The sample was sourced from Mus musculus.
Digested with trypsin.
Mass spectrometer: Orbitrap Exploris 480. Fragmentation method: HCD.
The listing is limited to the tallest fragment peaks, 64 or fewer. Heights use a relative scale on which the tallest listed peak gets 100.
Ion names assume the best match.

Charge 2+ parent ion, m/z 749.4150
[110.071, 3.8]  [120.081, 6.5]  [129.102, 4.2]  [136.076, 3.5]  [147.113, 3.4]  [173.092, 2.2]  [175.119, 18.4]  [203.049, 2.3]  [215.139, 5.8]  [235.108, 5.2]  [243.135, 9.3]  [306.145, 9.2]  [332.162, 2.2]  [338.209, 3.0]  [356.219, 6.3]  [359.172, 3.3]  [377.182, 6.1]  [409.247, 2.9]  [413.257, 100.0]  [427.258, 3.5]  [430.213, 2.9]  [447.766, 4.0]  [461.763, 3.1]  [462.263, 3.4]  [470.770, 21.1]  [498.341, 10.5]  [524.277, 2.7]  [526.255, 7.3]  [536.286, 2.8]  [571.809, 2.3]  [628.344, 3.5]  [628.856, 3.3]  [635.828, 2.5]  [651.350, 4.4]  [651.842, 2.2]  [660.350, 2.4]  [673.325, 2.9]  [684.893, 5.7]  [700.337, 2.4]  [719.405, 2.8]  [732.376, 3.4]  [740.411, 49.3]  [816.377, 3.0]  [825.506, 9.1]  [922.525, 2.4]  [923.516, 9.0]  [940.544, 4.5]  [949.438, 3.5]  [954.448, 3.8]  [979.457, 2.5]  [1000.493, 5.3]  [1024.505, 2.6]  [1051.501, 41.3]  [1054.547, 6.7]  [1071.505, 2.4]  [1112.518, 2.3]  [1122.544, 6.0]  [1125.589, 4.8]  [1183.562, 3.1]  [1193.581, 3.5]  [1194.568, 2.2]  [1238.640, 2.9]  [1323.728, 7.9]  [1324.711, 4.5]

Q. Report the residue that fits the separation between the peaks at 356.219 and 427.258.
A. The spacing of 71.039 matches alanine (A), whose residue mass is 71.037.

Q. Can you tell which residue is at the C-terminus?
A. Arginine, written R.

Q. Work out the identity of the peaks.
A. {"y1 +R": 175.119, "y4 +PIL": 498.341, "y7 +GNR": 825.506, "y7++": 413.257, "y8++ +N[Deamidated]": 470.770, "y9++ +M": 536.286, "y10++ +A": 571.809, "y12++ +IL": 684.893, "b2 +EI": 243.135, "b3 +L": 356.219, "b4 +A": 427.258, "b6 +MN[Deamidated]": 673.325, "b9 +GNR": 1000.493, "y8-NH3": 923.516, "y9-NH3": 1054.547, "y10-NH3": 1125.589, "b3-H2O": 338.209, "b4-H2O": 409.247, "a2": 215.139, "prec-H2O++": 740.411}

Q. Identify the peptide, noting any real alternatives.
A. EILAMN[Deamidated]GNRPILR 0.99

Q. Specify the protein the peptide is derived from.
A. Adipocyte enhancer-binding protein 1 (Aebp1, Q640N1), residues 983 to 995.

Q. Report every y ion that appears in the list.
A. y1, y4, y7, y8, y9, y10 and y12.